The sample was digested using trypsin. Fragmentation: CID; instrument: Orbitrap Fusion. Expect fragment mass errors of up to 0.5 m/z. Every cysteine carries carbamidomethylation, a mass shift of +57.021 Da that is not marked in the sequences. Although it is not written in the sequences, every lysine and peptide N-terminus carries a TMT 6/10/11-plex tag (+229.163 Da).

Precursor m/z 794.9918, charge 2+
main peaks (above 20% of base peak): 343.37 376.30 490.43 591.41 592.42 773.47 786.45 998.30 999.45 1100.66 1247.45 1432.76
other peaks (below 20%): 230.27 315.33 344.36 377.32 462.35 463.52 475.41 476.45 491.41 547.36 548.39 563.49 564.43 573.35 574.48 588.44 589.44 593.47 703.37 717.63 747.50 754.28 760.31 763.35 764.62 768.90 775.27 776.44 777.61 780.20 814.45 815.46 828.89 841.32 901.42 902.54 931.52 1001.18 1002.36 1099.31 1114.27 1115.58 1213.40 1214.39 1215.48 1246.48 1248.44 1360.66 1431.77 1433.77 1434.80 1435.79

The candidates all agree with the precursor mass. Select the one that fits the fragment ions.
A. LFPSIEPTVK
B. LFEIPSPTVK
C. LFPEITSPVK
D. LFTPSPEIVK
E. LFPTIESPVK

(D)
Matched fragment ions of the b and y series: 9 for A, 9 for B, 10 for C, 16 for D and 10 for E.

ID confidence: 0.99
Peak labels: 376.30 = y1, 475.41 = y2, 588.44 = y3, 717.63 = y4, 814.45 = y5, 901.42 = y6, 998.30 = y7, 343.37 = b1, 490.43 = b2, 591.41 = b3, 775.27 = b5, 573.35 = b3-H2O, 315.33 = a1, 462.35 = a2, 563.49 = a3, 747.50 = a5, 377.32 = y1 isotope, 776.44 = b5 isotope